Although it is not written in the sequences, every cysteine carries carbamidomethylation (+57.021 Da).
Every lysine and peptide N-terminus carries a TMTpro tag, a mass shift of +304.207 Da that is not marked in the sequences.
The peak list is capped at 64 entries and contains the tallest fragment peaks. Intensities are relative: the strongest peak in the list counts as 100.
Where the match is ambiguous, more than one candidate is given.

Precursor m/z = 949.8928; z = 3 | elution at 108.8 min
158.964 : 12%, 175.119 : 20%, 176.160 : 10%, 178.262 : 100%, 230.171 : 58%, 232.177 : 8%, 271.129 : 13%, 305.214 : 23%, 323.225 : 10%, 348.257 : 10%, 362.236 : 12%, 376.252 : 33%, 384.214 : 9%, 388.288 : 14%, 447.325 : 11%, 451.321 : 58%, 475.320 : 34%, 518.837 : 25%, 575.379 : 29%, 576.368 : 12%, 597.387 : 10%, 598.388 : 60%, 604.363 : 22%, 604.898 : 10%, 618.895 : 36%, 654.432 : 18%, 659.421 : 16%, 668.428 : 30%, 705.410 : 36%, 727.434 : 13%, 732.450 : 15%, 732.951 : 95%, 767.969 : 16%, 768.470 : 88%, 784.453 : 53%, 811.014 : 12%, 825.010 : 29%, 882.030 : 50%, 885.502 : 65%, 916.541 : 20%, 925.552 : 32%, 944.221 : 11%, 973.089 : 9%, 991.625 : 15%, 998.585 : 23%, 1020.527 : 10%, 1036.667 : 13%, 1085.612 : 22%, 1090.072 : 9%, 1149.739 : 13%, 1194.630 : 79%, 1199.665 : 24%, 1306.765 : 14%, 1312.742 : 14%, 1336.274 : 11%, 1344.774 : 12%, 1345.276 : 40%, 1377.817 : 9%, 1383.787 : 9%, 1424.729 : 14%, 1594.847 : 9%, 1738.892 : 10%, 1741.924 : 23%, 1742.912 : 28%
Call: AVEKLSVEALNSLTGEFK (almost certain, 99%)
PTMs: only the fixed ones
Backbone bonds with an ion: 17 of 17
Protein: Creatine kinase M-type (Ckm, P07310)
Protein positions: 153-170
Precursor neutral mass: 2846.657 Da
Residues the ladder does not order: none
What each peak is:
305.214  cleaved tag
348.257  a1
376.252  b1
384.214  y4-NH3 2+
447.325  a2
451.321  y1
475.320  b2
518.837  b4 2+
575.379  b5 2+
576.368  a3
598.388  y2
604.363  b3
618.895  b6 2+
659.421  b7-H2O 2+
668.428  b7 2+
727.434  y3
732.951  b8 2+
768.470  b9 2+
784.453  y4
825.010  b10 2+
882.030  b11 2+
885.502  y5
916.541  b12-H2O 2+
925.552  b12 2+
944.221  parent-NH3 3+
973.089  b13-H2O 2+
998.585  y6
1036.667  b4
1085.612  y7
1199.665  y8
1312.742  y9
1383.787  y10

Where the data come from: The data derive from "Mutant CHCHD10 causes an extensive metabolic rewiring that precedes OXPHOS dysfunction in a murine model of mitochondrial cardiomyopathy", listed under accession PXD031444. Sample species: Mus musculus. Sample details: material: heart. The peptides come from proteins digested with trypsin. These are HCD spectra acquired on Orbitrap Fusion Lumos.